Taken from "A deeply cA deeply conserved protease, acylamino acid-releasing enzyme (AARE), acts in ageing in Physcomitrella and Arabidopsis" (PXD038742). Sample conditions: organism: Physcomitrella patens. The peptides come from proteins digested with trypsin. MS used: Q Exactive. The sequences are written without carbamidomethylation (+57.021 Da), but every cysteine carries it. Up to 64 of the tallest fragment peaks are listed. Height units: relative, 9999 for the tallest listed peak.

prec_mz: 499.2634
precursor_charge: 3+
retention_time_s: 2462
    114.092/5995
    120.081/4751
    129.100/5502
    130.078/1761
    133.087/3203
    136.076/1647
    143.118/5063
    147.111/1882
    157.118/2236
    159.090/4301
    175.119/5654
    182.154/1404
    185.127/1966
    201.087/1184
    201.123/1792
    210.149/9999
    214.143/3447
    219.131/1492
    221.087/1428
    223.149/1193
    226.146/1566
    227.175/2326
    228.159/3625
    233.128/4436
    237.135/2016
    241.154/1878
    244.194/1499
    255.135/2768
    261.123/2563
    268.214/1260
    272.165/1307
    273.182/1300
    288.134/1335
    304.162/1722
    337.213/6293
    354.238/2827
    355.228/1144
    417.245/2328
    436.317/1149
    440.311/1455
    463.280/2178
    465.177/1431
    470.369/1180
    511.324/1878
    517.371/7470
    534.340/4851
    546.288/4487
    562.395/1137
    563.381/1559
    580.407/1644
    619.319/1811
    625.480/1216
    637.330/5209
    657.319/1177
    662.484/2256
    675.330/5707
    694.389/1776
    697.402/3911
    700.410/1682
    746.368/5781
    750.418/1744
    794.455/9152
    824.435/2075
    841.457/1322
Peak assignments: 175.119 = y1; 237.135 = b2; 304.162 = y2; 417.245 = y3; 546.288 = y4; 619.319 = b6-H2O; 637.330 = b6; 657.319 = y5-H2O; 675.330 = y5; 746.368 = y6; 750.418 = b7
Peptide: VHGLTEIAEELER
Match confidence: confident
Modifications: none
Elemental formula: C64H106N18O23
Error: +0.4 ppm
Matched intensity: 21%
Measured neutral mass: 1494.768 Da
Order not fixed by the main ion series: V1-H2, G3-E6